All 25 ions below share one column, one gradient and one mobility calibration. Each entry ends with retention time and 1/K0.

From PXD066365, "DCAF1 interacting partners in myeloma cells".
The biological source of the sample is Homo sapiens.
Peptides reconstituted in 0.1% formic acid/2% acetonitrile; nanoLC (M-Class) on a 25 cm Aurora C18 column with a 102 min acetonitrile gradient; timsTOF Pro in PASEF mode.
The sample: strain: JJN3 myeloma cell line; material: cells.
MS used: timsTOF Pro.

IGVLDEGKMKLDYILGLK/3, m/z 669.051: 100.6 min, 1/K0 0.906
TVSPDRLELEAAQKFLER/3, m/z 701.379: 90.3 min, 1/K0 0.950
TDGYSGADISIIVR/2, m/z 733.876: 81.5 min, 1/K0 0.965
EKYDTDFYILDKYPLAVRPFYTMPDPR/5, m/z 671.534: 102.0 min, 1/K0 0.933
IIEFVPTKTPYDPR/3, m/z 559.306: 74.8 min, 1/K0 0.858
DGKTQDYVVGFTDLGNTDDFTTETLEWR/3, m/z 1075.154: 106.1 min, 1/K0 1.053
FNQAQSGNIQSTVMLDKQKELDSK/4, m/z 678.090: 61.4 min, 1/K0 0.885
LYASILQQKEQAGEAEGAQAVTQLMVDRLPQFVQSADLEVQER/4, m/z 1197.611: 109.6 min, 1/K0 1.255
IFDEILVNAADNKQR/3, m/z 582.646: 76.1 min, 1/K0 0.868
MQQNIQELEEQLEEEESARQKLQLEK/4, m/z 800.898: 89.6 min, 1/K0 0.961
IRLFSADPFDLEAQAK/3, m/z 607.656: 95.4 min, 1/K0 0.834
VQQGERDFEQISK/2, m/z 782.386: 41.5 min, 1/K0 1.022
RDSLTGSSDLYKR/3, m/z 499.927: 37.9 min, 1/K0 0.820
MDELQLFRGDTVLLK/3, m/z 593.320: 95.8 min, 1/K0 0.815
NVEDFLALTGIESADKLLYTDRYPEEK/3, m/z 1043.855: 108.4 min, 1/K0 1.220
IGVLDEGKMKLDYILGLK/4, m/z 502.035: 100.6 min, 1/K0 0.830
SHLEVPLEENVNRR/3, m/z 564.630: 50.1 min, 1/K0 0.851
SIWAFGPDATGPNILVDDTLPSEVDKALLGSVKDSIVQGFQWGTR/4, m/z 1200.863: 118.3 min, 1/K0 1.165
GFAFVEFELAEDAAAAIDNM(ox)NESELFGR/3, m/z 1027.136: 118.1 min, 1/K0 1.076
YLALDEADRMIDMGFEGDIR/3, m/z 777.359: 104.5 min, 1/K0 0.917
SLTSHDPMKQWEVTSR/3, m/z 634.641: 59.4 min, 1/K0 0.832
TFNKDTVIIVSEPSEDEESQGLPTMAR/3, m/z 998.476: 86.1 min, 1/K0 1.005
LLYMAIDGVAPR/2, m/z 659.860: 87.1 min, 1/K0 0.999
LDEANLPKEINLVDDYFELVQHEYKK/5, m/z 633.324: 106.5 min, 1/K0 0.881
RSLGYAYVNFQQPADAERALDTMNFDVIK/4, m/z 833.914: 100.5 min, 1/K0 1.045